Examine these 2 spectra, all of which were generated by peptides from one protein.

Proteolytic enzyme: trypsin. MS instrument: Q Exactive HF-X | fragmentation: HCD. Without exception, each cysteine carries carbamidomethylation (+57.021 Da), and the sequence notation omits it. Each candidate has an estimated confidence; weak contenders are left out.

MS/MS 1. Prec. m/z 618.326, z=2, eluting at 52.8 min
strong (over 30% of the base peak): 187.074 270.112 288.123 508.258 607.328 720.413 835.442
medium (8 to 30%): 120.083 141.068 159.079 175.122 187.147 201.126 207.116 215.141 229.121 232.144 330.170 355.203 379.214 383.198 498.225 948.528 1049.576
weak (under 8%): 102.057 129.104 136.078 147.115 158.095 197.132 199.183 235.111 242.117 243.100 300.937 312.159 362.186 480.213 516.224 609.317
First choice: GETLDLVEFGR
Confidence in the match: very strong
Could also be: none close
Peaks accounted for:
102.057 → immonium E
120.083 → immonium F
158.095 → y1-NH3
159.079 → a2
175.122 → y1
187.074 → b2
187.147 → internal-TL-CO
197.132 → internal-TL-H2O
201.126 → internal-LD-CO
215.141 → internal-TL
229.121 → internal-LD
232.144 → y2
270.112 → b3-H2O
288.123 → b3
312.159 → internal-TLD-H2O
330.170 → internal-TLD
362.186 → y3-NH3
379.214 → y3
383.198 → b4-H2O
498.225 → b5-H2O
508.258 → y4
607.328 → y5
609.317 → precursor-H2O^2
720.413 → y6
835.442 → y7
948.528 → y8
1049.576 → y9

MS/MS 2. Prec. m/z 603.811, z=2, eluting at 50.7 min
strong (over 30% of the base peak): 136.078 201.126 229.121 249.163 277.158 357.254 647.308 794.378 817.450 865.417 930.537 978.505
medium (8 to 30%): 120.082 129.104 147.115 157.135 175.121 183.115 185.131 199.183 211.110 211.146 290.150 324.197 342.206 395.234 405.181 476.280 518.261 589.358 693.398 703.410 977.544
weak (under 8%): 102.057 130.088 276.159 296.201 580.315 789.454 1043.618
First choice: EVIAFEIDDR
Confidence in the match: very strong
Could also be: none close
Peaks accounted for:
102.057 → a1
120.082 → immonium F
157.135 → internal-IA-CO
175.121 → y1
185.131 → internal-IA
201.126 → a2
211.110 → b2-H2O
229.121 → b2
290.150 → y2
324.197 → b3-H2O
342.206 → b3
395.234 → b4-H2O
405.181 → y3
518.261 → y4
647.308 → y5
794.378 → y6
865.417 → y7
978.505 → y8

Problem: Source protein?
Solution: Ribosomal RNA small subunit methyltransferase A (rsmA, A0A2R8A3H1, Carnobacterium divergens).

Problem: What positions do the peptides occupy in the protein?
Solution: EVIAFEIDDR (75-84), GETLDLVEFGR (275-285).

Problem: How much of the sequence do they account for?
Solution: Coverage = 21/296 residues = 7%.